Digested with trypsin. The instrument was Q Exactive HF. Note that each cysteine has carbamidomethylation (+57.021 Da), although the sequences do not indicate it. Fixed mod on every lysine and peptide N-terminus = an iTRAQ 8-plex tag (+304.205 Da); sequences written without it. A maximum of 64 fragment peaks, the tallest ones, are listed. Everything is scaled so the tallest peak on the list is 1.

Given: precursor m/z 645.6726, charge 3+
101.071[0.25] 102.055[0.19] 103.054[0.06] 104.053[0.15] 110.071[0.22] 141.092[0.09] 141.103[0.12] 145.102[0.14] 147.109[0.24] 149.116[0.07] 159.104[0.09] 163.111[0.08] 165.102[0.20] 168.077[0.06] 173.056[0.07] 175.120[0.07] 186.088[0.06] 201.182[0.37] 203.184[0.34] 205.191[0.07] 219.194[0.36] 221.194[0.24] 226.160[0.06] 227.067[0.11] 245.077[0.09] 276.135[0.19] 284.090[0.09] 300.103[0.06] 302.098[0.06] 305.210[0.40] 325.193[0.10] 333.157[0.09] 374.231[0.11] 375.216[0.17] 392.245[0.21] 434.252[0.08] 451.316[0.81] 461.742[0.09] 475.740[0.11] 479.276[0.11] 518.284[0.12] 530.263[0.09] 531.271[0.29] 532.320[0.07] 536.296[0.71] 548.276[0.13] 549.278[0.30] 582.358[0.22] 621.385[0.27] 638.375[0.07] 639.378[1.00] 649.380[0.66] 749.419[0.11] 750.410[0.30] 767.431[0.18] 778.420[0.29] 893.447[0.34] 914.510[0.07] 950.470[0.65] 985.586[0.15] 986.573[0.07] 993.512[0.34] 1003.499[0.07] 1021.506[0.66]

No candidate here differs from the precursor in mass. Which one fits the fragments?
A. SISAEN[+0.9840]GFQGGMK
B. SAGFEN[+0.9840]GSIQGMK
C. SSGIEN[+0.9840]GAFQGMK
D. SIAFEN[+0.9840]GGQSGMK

SSGIEN[+0.9840]GAFQGMK, choice C.

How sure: 0.99
Peak assignments: 451.316 y1, 226.160 y1^2, 582.358 y2, 639.378 y3, 767.431 y4, 914.510 y5, 392.245 b1, 479.276 b2, 536.296 b3, 649.380 b4, 778.420 b5, 893.447 b6, 950.470 b7, 1021.506 b8, 750.410 y4-NH3, 518.284 b3-H2O, 1003.499 b8-H2O, 621.385 a4, 993.512 a8, 173.056 internal-N[+0.9840]G, 186.088 internal-QG, 227.067 internal-EN[+0.9840]-H2O, 245.077 internal-EN[+0.9840], 276.135 internal-FQ, 302.098 internal-EN[+0.9840]G, 333.157 internal-FQG, 101.071 immonium Q, 102.055 immonium E, 104.053 immonium M, 305.210 cleaved tag